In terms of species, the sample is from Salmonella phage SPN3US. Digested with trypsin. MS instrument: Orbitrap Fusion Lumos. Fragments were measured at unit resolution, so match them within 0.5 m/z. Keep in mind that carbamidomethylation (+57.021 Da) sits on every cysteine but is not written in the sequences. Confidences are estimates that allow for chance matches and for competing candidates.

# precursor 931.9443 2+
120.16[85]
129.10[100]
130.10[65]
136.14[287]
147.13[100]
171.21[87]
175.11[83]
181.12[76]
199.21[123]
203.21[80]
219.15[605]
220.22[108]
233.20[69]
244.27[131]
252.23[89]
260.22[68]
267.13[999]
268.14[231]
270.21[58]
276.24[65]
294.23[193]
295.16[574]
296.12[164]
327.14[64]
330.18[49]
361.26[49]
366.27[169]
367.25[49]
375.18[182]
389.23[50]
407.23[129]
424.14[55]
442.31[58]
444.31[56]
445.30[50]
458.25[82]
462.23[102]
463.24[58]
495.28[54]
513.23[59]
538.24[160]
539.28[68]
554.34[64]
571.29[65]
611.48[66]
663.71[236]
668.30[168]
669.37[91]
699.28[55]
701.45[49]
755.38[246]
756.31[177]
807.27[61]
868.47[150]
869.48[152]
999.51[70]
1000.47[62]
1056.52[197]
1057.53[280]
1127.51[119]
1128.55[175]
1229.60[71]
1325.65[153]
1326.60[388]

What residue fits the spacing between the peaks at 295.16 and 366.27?
The peaks are 71.11 apart, matching alanine (A) with residue mass 71.04.

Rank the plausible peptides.
YMAGDPTAGMLSGGFLFK, probability 0.99

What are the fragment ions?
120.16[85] imm. F
129.10[100] y1-H2O
130.10[65] ?
136.14[287] ?
147.13[100] y1
171.21[87] ?
175.11[83] ?
181.12[76] ?
199.21[123] ?
203.21[80] ?
219.15[605] ?
220.22[108] ?
233.20[69] ?
244.27[131] ?
252.23[89] ?
260.22[68] ?
267.13[999] a2
268.14[231] ?
270.21[58] ?
276.24[65] y2-H2O
294.23[193] y2
295.16[574] b2
296.12[164] ?
327.14[64] ?
330.18[49] ?
361.26[49] ?
366.27[169] b3
367.25[49] b3 isotope
375.18[182] ?
389.23[50] y3-H2O
407.23[129] y3
424.14[55] ?
442.31[58] ?
444.31[56] ?
445.30[50] ?
458.25[82] ?
462.23[102] ?
463.24[58] ?
495.28[54] ?
513.23[59] ?
538.24[160] b5
539.28[68] b5 isotope
554.34[64] y4
571.29[65] ?
611.48[66] y5
663.71[236] y13 2+
668.30[168] y6
669.37[91] y6 isotope
699.28[55] ?
701.45[49] ?
755.38[246] y7
756.31[177] ?
807.27[61] b8
868.47[150] y8
869.48[152] ?
999.51[70] y9
1000.47[62] ?
1056.52[197] y10
1057.53[280] ?
1127.51[119] y11
1128.55[175] ?
1229.60[71] ?
1325.65[153] y13
1326.60[388] ?

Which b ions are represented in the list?
b2, b3, b5 and b8.